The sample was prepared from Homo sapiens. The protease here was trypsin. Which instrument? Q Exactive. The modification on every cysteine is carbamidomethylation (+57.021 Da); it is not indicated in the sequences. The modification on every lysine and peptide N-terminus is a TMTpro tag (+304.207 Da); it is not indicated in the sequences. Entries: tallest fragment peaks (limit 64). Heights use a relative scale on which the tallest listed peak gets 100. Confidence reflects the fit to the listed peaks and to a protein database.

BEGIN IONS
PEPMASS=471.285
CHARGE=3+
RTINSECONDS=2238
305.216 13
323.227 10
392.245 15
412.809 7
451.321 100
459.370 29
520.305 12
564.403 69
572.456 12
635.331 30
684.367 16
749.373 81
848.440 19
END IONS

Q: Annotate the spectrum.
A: y1 +K 451.321; y2 +I 564.403; b1 +S 392.245; b2 +Q 520.305; b3 +D 635.331; b4 +N 749.373; b5 +V 848.440; whole tag 305.216

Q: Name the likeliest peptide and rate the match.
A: SQDNVIK (almost certain, 99%)

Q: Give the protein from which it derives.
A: Exportin-2 (CSE1L, P55060), residues 53 to 59.